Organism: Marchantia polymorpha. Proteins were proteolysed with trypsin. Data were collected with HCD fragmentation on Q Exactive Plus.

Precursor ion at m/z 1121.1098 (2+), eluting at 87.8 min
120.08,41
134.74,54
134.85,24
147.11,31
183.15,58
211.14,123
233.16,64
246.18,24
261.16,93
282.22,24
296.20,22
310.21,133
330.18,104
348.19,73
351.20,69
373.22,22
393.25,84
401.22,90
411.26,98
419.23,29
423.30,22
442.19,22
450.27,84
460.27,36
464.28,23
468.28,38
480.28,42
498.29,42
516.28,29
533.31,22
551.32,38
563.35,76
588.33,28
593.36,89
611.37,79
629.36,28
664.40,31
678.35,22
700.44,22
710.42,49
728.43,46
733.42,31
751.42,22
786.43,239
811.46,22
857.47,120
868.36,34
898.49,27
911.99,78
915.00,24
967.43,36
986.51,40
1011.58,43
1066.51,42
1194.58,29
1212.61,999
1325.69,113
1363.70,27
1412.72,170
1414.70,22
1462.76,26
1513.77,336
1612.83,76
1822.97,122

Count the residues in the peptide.
22 residues.

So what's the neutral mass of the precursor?
Take the m/z, subtract 1.00728, multiply what remains by 2, and you get 2240.205 Da.

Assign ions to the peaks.
147.11 -> y1 +K, 246.18 -> y2 +V, 460.27 -> y4 +DV, 588.33 -> y6 +GA, 786.43 -> y8 +PT, 857.47 -> y9 +A, 986.51 -> y10 +E, 1212.61 -> y12 +PE, 1325.69 -> y13 +L, 1412.72 -> y14 +S, 1513.77 -> y15 +T, 1612.83 -> y16 +V, 1822.97 -> y18 +PL, 911.99 -> y18^2, 261.16 -> b2 +LF, 348.19 -> b3 +S, 419.23 -> b4 +A, 516.28 -> b5 +P, 629.36 -> b6 +L, 728.43 -> b7 +V, 1194.58 -> y12-H2O, 330.18 -> b3-H2O, 401.22 -> b4-H2O, 710.42 -> b7-H2O, 811.46 -> b8-H2O, 898.49 -> b9-H2O, 1011.58 -> b10-H2O, 233.16 -> a2, 700.44 -> a7, 183.15 -> internal PL-CO, 211.14 -> internal PL, 310.21 -> internal PLV, 411.26 -> internal PLVT, 442.19 -> internal PTGAD, 498.29 -> internal PLVTS, 120.08 -> imm(F)

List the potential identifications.
LFSAPLVTSLPEEAPTGADVVK
Estimated confidence: 0.99

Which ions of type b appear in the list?
b2, b3, b4, b5, b6 and b7.

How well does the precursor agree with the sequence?
The calculated m/z is 1121.1043, so the error is +4.9 ppm.